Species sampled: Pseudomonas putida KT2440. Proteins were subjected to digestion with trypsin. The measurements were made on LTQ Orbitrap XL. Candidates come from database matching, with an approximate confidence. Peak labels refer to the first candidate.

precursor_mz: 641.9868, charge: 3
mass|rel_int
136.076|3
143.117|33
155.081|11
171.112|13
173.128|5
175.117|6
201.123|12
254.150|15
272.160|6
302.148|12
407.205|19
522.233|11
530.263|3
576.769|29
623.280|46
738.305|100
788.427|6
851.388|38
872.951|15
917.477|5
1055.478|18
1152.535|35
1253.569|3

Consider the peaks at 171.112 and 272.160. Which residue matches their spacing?
The step is 101.048; threonine (T) has residue mass 101.048 and matches it.

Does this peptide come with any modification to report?
No, there is none to report.

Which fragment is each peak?
175.117 y1 +R
407.205 y3 +MT
522.233 y4 +D
623.280 y5 +T
738.305 y6 +D
851.388 y7 +I
1055.478 y9 +GF
1152.535 y10 +P
576.769 y10++
1253.569 y11 +T
171.112 b2 +GI
272.160 b3 +T
254.150 b3-H2O
143.117 a2
155.081 int(PG)
173.128 int(TV-CO)
201.123 int(TV)
302.148 int(PGF)
530.263 int(PGFID)

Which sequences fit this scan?
1. GITVNSVTPGFIDTDMTR [99%]

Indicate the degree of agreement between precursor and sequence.
The computed m/z is 641.9875; the error is therefore -1.1 ppm.

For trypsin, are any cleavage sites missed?
It has none.

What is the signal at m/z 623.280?
At m/z 623.280: y5, corresponding to the last 5 residues (TDMTR), charge 1+.

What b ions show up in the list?
b2 and b3.